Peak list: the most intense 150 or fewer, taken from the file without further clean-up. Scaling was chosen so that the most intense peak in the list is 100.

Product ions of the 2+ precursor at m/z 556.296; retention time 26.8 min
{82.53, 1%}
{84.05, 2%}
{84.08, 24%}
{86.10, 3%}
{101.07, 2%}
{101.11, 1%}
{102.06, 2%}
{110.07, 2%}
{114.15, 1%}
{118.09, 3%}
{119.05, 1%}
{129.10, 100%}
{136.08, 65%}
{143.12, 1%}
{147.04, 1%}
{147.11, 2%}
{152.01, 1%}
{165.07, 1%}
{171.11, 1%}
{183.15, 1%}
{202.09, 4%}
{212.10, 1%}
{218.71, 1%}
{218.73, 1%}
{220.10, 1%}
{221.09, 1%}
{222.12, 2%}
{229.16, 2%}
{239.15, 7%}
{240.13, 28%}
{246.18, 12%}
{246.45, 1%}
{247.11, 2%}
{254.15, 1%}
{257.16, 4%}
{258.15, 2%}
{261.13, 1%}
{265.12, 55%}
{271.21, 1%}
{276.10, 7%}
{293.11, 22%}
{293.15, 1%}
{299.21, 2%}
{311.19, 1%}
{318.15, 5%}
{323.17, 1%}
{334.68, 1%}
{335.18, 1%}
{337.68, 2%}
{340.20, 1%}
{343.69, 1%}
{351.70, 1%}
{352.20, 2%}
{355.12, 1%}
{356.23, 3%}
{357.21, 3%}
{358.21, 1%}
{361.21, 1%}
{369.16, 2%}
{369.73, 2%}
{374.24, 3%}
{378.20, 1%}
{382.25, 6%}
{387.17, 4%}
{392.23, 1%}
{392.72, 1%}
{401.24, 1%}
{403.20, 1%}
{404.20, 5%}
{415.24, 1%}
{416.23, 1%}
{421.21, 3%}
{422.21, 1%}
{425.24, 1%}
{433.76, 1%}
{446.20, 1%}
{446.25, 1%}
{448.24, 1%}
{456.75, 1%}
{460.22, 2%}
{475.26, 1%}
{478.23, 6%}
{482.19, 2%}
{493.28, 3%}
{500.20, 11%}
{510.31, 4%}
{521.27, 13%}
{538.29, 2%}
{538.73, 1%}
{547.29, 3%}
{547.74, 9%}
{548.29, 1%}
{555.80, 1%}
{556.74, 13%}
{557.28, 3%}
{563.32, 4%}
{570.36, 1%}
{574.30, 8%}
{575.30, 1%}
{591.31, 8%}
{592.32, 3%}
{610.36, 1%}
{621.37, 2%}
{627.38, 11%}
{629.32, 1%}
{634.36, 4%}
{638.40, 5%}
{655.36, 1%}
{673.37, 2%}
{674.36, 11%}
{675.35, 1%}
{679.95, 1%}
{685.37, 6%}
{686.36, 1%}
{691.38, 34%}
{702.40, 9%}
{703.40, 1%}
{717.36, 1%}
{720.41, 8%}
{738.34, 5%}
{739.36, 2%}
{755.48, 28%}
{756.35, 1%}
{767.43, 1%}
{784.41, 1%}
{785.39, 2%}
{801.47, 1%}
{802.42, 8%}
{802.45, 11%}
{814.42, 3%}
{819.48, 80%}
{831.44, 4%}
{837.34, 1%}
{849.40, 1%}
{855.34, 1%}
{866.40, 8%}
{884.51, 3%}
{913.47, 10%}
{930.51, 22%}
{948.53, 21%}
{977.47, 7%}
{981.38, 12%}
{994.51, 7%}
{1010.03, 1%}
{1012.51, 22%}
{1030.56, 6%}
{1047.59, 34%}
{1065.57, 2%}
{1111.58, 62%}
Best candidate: YEKGIM[Oxidation]QKV
Est. probability: 0.99
Modified residues: oxidation on M6; Formula: C49H82N12O15S; Calculated mass: 1110.5743 Da; Explained intensity: 62%; Bonds covered: 8 of 8; Precursor neutral mass: 1110.577 Da
Labelled peaks: 118.09 y1, 246.18 y2, 374.24 y3, 521.27 y4, 634.36 y5, 691.38 y6, 819.48 y7, 948.53 y8, 293.11 b2, 421.21 b3, 478.23 b4, 591.31 b5, 866.40 b7, 994.51 b8, 229.16 y2-17, 356.23 y3-18, 357.21 y3-17, 570.36 y5-64, 627.38 y6-64, 674.36 y6-17, 337.68 y6-17^2+, 755.48 y7-64, 802.45 y7-17, 930.51 y8-18, 403.20 b3-18, 460.22 b4-18, 977.47 b8-17, 265.12 a2, 563.32 a5, 547.29 parent-18^2+, 1111.58 parent, 143.12 internal GI-28, 171.11 internal GI, 240.13 internal EK-18, 257.16 internal QK, 258.15 internal EK, 261.13 internal IM[Oxidation], 276.10 internal M[Oxidation]Q, 299.21 internal KGI, 318.15 internal GIM[Oxidation], 404.20 internal M[Oxidation]QK, 446.20 internal GIM[Oxidation]Q, 84.05 immonium E-18, 84.08 immonium K-17, 86.10 immonium L/I, 101.07 immonium Q, 101.11 immonium K, 102.06 immonium E, 136.08 immonium Y, 422.21 b3 13C, 592.32 b5 13C, 675.35 y6-17 13C

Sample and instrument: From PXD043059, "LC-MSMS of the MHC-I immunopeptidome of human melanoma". The sample analysed here came from Homo sapiens. The sample: extract: MHC class I immunoprecipitated peptides. The spectra come from peptides that were not subjected to protease digestion. Instrument used: orbitrap.